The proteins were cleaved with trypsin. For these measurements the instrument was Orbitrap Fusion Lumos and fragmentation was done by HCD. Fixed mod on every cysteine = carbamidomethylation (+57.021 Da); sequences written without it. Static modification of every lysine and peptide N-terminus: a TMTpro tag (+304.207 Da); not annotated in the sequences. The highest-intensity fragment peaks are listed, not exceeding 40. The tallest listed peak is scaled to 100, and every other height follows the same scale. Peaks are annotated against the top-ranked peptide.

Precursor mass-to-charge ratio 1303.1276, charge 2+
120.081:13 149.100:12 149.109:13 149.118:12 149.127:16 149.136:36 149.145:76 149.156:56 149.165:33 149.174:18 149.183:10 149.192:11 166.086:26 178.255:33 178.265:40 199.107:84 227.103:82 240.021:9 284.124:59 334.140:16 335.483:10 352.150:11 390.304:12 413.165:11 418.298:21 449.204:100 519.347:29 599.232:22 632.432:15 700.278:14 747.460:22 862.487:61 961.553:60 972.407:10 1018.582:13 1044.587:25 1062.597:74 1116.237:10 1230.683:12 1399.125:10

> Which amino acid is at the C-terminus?
F (phenylalanine).

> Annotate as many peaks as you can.
166.086 y1 | 352.150 y3 | 449.204 y4 | 418.298 b1 | 519.347 b2 | 632.432 b3 | 747.460 b4 | 862.487 b5 | 961.553 b6 | 1062.597 b7 | 1230.683 b9 | 334.140 y3-H2O | 1044.587 b7-H2O | 390.304 a1 | 199.107 TP internal | 227.103 PE internal | 284.124 PAD internal | 413.165 PADE internal | 599.232 PADEAD internal | 120.081 immonium F

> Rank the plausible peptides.
LTIDDVTPADEADYSFVPEGF
Confidence in the match: confident, 99%
Lower-ranked matches: none close

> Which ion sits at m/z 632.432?
The peak at m/z 632.432 comes from b3, that is, the first 3 residues (LTI), charge 1+.

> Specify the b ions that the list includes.
b1, b2, b3, b4, b5, b6, b7 and b9.